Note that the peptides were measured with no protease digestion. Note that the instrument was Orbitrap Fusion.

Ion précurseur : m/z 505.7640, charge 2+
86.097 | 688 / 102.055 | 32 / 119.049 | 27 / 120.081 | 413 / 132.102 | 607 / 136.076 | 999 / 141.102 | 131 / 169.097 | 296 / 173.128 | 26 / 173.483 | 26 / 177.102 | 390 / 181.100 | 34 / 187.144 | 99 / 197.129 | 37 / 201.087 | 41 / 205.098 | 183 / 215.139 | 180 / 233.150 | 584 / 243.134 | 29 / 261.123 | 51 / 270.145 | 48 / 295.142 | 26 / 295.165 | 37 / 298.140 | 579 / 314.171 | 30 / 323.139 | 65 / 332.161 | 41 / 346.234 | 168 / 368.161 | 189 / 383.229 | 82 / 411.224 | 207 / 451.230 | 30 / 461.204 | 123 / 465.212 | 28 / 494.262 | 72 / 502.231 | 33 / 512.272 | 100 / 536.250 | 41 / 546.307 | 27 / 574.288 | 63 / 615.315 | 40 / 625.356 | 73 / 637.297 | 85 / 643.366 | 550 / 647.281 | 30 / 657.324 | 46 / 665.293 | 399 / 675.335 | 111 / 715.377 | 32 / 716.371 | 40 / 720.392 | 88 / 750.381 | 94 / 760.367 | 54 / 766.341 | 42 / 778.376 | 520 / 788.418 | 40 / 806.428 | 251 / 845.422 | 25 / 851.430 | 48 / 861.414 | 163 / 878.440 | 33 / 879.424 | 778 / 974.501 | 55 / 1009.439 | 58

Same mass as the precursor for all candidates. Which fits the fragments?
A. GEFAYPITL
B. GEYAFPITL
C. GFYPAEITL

Best fit: C

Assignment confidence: 99%
Fragment annotation: {"86.097": "Imm-L/I", "102.055": "Imm-E", "120.081": "Imm-F", "132.102": "y1", "136.076": "Imm-Y", "141.102": "int(PA-CO)", "169.097": "int(PA)", "177.102": "a2", "201.087": "int(AE)", "205.098": "b2", "215.139": "y2-H2O", "233.150": "y2", "243.134": "int(EI)", "261.123": "int(YP)", "298.140": "int(PAE)", "314.171": "int(AEI)", "332.161": "int(YPA)", "346.234": "y3", "368.161": "b3", "411.224": "int(PAEI)", "461.204": "int(YPAE)", "465.212": "b4", "512.272": "int(PAEIT)", "536.250": "b5", "625.356": "y6-H2O", "637.297": "a6", "643.366": "y6", "647.281": "b6-H2O", "665.293": "b6", "750.381": "a7", "760.367": "b7-H2O", "778.376": "b7", "788.418": "y7-H2O", "806.428": "y7", "851.430": "a8", "861.414": "b8-H2O", "879.424": "b8"}